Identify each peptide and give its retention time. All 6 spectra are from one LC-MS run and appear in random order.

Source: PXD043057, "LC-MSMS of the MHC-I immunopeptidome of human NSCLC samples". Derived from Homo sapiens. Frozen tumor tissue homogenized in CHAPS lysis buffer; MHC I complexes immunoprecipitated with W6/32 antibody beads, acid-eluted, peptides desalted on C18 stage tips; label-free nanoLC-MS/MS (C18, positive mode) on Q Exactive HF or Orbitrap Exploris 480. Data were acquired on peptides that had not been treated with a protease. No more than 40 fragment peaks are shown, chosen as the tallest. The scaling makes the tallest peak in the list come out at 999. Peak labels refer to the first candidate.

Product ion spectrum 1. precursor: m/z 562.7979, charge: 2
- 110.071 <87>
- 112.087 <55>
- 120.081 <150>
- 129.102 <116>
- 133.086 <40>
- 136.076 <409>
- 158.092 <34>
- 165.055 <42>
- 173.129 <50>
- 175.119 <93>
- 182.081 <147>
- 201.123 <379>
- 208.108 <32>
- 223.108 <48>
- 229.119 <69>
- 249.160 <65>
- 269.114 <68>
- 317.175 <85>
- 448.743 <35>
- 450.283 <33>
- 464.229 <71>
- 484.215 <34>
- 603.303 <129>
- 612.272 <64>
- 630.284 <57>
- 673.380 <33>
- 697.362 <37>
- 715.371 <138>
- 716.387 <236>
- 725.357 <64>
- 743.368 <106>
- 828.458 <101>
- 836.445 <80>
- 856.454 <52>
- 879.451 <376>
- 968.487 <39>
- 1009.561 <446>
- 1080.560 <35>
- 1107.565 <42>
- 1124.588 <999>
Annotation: y1 +R (175.12), y4 +MTG (464.23), y7(2+) +YLR (448.74), y8 +I (1009.56), b2 +DI (229.12), y1-17 (158.09), y5-17 (603.30), y6-17 (716.39), y7-17 (879.45), a2 (201.12), p (1124.59), imm R-17 (112.09), imm Y (136.08)
Suggested sequence: DIYLRMTGR
ID confidence: very strong
Close rivals: n/a
RT (min): 43.7

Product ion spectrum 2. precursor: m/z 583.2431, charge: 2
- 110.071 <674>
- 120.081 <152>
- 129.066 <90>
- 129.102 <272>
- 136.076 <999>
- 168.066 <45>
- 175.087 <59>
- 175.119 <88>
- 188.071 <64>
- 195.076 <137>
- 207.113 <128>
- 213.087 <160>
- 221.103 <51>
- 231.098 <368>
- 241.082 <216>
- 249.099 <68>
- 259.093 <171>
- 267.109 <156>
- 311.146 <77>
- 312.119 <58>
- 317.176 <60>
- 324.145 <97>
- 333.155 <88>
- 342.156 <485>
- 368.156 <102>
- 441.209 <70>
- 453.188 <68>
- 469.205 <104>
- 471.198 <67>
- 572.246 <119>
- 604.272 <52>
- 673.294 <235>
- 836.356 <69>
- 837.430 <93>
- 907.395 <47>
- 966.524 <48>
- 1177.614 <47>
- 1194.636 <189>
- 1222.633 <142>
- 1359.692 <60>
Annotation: y2 +HW (342.16), y3 +E (471.20), y4 +T (572.25), y5 +T (673.29), y6 +Y (836.36), y7 +A (907.40), b2 +EE (259.09), y2-18 (324.15), y3-18 (453.19), b2-18 (241.08), b3-18 (312.12), a2 (231.10), internal EH-18 (249.10), internal EH (267.11), internal TEH (368.16), internal TTEH (469.21), imm H (110.07), imm Y (136.08)
Suggested sequence: EEAYTTEHW
ID confidence: very strong
Close rivals: n/a
RT (min): 41.0

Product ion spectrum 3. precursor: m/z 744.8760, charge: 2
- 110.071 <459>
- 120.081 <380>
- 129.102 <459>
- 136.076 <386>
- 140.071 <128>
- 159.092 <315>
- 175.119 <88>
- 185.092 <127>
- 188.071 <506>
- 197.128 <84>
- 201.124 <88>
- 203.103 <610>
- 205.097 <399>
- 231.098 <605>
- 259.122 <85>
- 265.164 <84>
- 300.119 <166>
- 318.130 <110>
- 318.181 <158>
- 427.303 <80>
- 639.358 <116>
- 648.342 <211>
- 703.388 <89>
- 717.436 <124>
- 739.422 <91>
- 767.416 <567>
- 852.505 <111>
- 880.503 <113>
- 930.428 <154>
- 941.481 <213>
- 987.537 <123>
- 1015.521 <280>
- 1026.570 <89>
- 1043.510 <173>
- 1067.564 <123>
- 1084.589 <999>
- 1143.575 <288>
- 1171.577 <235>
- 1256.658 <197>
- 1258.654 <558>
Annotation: y1 +W (205.10), y2 +L (318.18), y8 (987.54), y9 +P (1084.59), y11 +SS (1258.65), b2 +TE (231.10), b3 +S (318.13), b9 (930.43), b10 +I (1043.51), b11 +Q (1171.58), y9-17 (1067.56), b3-18 (300.12), a2 (203.10), a10 (1015.52), a11 (1143.58), internal SP (185.09), internal PGSRQI (639.36), imm W (159.09)
Suggested sequence: TESSPGSRQIQLW
ID confidence: very strong
Close rivals: n/a
RT (min): 58.8

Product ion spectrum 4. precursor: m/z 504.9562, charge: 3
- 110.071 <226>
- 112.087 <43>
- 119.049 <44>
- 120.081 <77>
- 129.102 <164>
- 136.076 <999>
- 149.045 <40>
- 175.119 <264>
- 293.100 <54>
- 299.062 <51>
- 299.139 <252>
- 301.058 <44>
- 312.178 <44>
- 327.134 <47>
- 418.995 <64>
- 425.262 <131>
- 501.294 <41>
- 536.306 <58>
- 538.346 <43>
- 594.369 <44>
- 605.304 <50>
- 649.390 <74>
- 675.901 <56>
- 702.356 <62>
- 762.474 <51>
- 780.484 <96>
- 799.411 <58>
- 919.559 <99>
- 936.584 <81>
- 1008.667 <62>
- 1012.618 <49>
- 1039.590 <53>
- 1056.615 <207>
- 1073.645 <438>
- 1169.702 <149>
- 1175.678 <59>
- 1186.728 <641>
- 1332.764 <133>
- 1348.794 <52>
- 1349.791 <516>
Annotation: y1 +R (175.12), y2 +H (312.18), y3 +L (425.26), y4 +I (538.35), y6 +NK (780.48), y7 +R (936.58), y8 +H (1073.65), y9 +I (1186.73), y10 +Y (1349.79), b2 +YY (327.13), y7-17 (919.56), y8-17 (1056.62), y9-17 (1169.70), y10-17 (1332.76), a2 (299.14), internal HRNK (536.31), imm H (110.07), imm R-17 (112.09), imm Y (136.08)
Suggested sequence: YYIHRNKILHR
ID confidence: very strong
Close rivals: n/a
RT (min): 23.1

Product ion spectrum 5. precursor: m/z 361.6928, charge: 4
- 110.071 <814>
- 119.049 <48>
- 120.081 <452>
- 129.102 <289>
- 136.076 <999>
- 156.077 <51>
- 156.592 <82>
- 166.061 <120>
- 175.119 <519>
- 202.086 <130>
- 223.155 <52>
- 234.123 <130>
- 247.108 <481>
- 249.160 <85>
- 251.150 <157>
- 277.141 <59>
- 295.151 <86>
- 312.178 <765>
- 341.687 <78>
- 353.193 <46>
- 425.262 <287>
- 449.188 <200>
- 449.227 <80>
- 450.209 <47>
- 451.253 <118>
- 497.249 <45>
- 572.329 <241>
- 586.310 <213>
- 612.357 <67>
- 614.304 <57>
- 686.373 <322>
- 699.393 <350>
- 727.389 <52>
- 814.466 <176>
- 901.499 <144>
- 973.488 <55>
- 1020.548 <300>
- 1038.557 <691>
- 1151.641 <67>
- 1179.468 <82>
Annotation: y1 +R (175.12), y2 +H (312.18), y2(2+) (156.59), y3 +I (425.26), y4 +F (572.33), y5 +N (686.37), y6 +K (814.47), y7 +S (901.50), y7(2+) (451.25), y8 +H (1038.56), y9 +I (1151.64), y2-17 (295.15), y8-18 (1020.55), internal IH-28 (223.16), internal IH (251.15), internal HSK (353.19), imm H (110.07), imm F (120.08), imm Y (136.08)
Suggested sequence: EYIHSKNFIHR
ID confidence: very strong
Close rivals: n/a
RT (min): 27.8

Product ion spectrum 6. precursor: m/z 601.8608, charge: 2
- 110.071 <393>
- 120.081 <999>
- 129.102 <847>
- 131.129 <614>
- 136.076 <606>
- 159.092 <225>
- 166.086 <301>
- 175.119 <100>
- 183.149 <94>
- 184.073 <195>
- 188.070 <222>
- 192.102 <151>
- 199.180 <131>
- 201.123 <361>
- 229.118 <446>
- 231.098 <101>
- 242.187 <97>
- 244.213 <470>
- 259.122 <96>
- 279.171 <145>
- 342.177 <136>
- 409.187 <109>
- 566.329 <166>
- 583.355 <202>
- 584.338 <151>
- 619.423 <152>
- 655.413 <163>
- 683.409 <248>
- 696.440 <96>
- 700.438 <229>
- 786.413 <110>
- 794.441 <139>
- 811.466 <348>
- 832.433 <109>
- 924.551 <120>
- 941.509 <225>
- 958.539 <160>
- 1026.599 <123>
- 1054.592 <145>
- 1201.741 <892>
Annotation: y1 +F (166.09), y2 +L (279.17), b2 +VE (229.12), b5 +IKN (584.34), b6 +V (683.41), b7 +Q (811.47), b8 +L (924.55), b5-18 (566.33), b7-17 (794.44), a2 (201.12), a6 (655.41), internal NVQ (342.18), imm F (120.08)
Suggested sequence: VEIKNVQLLF
ID confidence: very strong
Close rivals: n/a
RT (min): 74.5